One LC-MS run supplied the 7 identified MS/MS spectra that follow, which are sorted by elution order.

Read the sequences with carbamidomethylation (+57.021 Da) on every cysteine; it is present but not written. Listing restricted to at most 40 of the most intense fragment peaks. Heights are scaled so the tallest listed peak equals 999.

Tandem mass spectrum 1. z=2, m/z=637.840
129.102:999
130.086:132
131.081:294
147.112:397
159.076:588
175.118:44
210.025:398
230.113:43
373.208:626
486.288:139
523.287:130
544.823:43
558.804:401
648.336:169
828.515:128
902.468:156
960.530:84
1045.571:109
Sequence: SAAGCTIKLPEK
Match probability: 99%
Modifications: only the fixed ones
Molecular formula: C54H95N15O18S
Calculated monoisotopic mass: 1273.6700 Da
From protein: Aconitate hydratase B (acnB, Q88KF1)
Location: 606-617
Protein's organism: Pseudomonas putida
Order taken from the database: S1-A2, G4-C5, T6-K8, P10-E11
What each peak is: y1-H2O at 129.102, y1-NH3 at 130.086, a2 at 131.081, y1 at 147.112, b2 at 159.076, b3 at 230.113, y3 at 373.208, y4 at 486.288, y9++ at 523.287, y10++ at 558.804, y7 at 828.515, b9 at 902.468, y9 at 1045.571

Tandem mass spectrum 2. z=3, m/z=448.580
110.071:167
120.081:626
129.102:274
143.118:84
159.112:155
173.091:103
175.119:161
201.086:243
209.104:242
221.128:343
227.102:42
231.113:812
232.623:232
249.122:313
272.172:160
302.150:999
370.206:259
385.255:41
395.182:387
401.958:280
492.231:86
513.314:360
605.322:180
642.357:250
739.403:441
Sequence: AHWPLPEQLPR
Match probability: 99%
Modifications: none
Molecular formula: C63H94N18O15
Calculated monoisotopic mass: 1342.7146 Da
From protein: Glycosyl transferase, group 2 family protein (PP_1792, Q88LY4)
Location: 499-509
Protein's organism: Pseudomonas putida
Order taken from the database: A1-H2
What each peak is: immonium H at 110.071, y1 at 175.119, b2 at 209.104, y2 at 272.172, y6++ at 370.206, y3 at 385.255, b3 at 395.182, b4 at 492.231, y4 at 513.314, b5 at 605.322, y5 at 642.357, y6 at 739.403

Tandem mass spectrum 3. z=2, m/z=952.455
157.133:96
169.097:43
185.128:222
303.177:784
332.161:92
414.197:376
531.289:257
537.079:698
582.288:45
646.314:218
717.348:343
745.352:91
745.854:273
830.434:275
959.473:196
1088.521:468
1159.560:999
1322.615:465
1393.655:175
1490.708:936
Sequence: LANDPAYAEELADLDQR
Match probability: 99%
Modifications: none
Molecular formula: C81H126N22O31
Calculated monoisotopic mass: 1902.8959 Da
From protein: GTPase Obg (obg, Q88Q08)
Location: 339-355
Protein's organism: Pseudomonas putida
Order taken from the database: L1-A2, N3-D4, L14-D15, Q16-R17
What each peak is: a2 at 157.133, PA internal at 169.097, b2 at 185.128, y2 at 303.177, PAY internal at 332.161, b4 at 414.197, y4 at 531.289, b6 at 582.288, y5 at 646.314, y6 at 717.348, b7 at 745.352, y13++ at 745.854, y7 at 830.434, y8 at 959.473, y9 at 1088.521, y10 at 1159.560, y11 at 1322.615, y12 at 1393.655, y13 at 1490.708

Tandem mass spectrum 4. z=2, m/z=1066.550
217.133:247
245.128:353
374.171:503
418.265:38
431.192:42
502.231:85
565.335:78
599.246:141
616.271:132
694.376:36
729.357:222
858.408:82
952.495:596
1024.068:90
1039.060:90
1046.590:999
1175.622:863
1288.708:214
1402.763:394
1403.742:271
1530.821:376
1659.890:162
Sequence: VEPFEGANIEPAALEFTGIK
Match probability: 99%
Modifications: none
Molecular formula: C98H150N22O31
Calculated monoisotopic mass: 2131.0837 Da
From protein: Ribonuclease T (rnt, Q88NW8)
Location: 53-72
Protein's organism: Pseudomonas putida
Order taken from the database: V1-E2, P3-E5, G6-A7, P11-L14, T17-K20
What each peak is: PF-CO internal at 217.133, PF internal at 245.128, EPF internal at 374.171, y4 at 418.265, PFEG internal at 431.192, PFEGA internal at 502.231, y5 at 565.335, PFEGAN internal at 616.271, y6 at 694.376, y18++ at 952.495, y10 at 1046.590, y11 at 1175.622, y12 at 1288.708, y13 at 1402.763, y15 at 1530.821

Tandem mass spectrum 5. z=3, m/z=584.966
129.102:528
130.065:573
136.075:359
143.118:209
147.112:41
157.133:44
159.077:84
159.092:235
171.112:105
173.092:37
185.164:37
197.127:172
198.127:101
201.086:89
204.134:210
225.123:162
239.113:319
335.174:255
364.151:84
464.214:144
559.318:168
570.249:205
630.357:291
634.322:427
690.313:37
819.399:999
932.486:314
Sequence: ASSVAEYLIGQGLEMGK
Match probability: 99%
Modifications: none
Molecular formula: C76H125N19O26S
Calculated monoisotopic mass: 1751.8764 Da
From protein: OmpA family protein (PP_1122, Q88NT2)
Location: 216-232
Protein's organism: Pseudomonas putida
Order taken from the database: A1-S2, S3-L8, G10-Q11, G12-L13
What each peak is: y1-H2O at 129.102, immonium Y at 136.075, VA-CO internal at 143.118, y1 at 147.112, b2 at 159.077, VA internal at 171.112, AE-CO internal at 173.092, AE internal at 201.086, y2 at 204.134, y3 at 335.174, AEY internal at 364.151, y4 at 464.214, y6 at 634.322, b7-H2O at 690.313, y8 at 819.399, y9 at 932.486

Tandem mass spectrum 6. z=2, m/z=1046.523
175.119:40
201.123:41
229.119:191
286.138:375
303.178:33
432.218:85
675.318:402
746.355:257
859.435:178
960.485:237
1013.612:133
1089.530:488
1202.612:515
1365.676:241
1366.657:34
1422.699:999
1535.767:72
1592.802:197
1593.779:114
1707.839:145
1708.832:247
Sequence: VEGVDGLGYIETLAGWEQR
Match probability: 99%
Modifications: none
Molecular formula: C93H142N24O31
Calculated monoisotopic mass: 2091.0273 Da
From protein: Putative glucose-6-phosphate 1-epimerase (PP_5332, Q88C51)
Location: 180-198
Protein's organism: Pseudomonas putida
Order taken from the database: V1-E2, G15-W16
What each peak is: y1 at 175.119, a2 at 201.123, b2 at 229.119, b3 at 286.138, y2 at 303.178, y3 at 432.218, y5 at 675.318, y6 at 746.355, y7 at 859.435, y8 at 960.485, y9 at 1089.530, y10 at 1202.612, y11 at 1365.676, y12 at 1422.699, y13 at 1535.767, y14 at 1592.802, y15 at 1707.839, y15 iso1 at 1708.832

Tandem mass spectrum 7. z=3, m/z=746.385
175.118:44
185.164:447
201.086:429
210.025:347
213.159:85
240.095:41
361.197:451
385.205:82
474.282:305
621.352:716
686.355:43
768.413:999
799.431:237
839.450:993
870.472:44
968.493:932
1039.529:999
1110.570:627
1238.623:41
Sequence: VLDGLGMLAEQAAEAFFIWR
Match probability: 99%
Modifications: none
Molecular formula: C104H157N25O28S
Calculated monoisotopic mass: 2236.1351 Da
Order taken from the database: V1-L2, D3-G4, L5-M7
What each peak is: y1 at 175.118, a2 at 185.164, AE internal at 201.086, b2 at 213.159, y2 at 361.197, b4 at 385.205, y3 at 474.282, y4 at 621.352, b7 at 686.355, y5 at 768.413, b8 at 799.431, y6 at 839.450, b9 at 870.472, y7 at 968.493, y8 at 1039.529, y9 at 1110.570, y10 at 1238.623

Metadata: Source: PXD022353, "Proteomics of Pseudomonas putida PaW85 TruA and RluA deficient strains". The origin of the sample is Pseudomonas putida KT2440. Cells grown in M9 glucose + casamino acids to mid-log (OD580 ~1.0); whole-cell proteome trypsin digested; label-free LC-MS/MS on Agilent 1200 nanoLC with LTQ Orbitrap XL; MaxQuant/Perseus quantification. Experimental condition: strain: PaW85 (KT2440 isogenic); material: whole cells; genotype: truA deletion; medium: M9 glucose + casamino acids; time: mid-log phase. Proteins were proteolysed with trypsin. MS/MS acquired on LTQ Orbitrap XL.